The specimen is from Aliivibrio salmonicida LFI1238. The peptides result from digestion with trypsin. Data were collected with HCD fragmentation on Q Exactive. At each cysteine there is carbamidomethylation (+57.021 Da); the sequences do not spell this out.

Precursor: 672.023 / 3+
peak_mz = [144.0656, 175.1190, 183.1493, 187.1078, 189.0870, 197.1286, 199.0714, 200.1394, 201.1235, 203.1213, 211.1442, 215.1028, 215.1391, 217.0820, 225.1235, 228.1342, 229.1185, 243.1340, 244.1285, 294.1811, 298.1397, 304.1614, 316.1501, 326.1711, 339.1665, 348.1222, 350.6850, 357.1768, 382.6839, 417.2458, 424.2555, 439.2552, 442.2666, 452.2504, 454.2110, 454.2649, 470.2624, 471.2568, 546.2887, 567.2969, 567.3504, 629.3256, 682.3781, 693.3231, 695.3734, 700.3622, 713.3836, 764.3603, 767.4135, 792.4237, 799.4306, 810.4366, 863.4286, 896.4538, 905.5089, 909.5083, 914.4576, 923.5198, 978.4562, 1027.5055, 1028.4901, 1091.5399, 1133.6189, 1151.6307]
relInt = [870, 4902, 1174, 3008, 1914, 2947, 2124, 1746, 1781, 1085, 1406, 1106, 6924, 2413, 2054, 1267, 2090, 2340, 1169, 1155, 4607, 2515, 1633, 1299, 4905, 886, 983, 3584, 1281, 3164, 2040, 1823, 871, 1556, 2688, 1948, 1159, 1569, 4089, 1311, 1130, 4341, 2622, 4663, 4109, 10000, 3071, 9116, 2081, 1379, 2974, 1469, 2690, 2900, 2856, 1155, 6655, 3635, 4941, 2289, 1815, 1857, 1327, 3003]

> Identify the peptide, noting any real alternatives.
{"ELNIKDPLLDVAM(+15.99)ELER": "almost certain"}

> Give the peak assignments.
y1 at 175.1190, internal-PL-CO at 183.1493, internal-DV-CO at 187.1078, internal-LN-CO at 200.1394, internal-LD-CO at 201.1235, internal-PL at 211.1442, internal-DV at 215.1028, a2 at 215.1391, b2-H2O at 225.1235, internal-LN at 228.1342, internal-LD at 229.1185, b2 at 243.1340, internal-KD at 244.1285, y2 at 304.1614, internal-DPL at 326.1711, b3-H2O at 339.1665, internal-AM(+15.99)E at 348.1222, y6-CH4SO^2+ at 350.6850, b3 at 357.1768, y6^2+ at 382.6839, y3 at 417.2458, internal-DPLL at 439.2552, a4 at 442.2666, b4-H2O at 452.2504, internal-IKDP at 454.2649, b4 at 470.2624, internal-NIKD at 471.2568, y4 at 546.2887, y5-CH4SO at 629.3256, y5 at 693.3231, b6-H2O at 695.3734, y6-CH4SO at 700.3622, b6 at 713.3836, y6 at 764.3603, b7-H2O at 792.4237, y7-CH4SO at 799.4306, b7 at 810.4366, y7 at 863.4286, b8-H2O at 905.5089, y8-CH4SO at 914.4576, b8 at 923.5198, y8 at 978.4562, y9 at 1091.5399, b10-H2O at 1133.6189, b10 at 1151.6307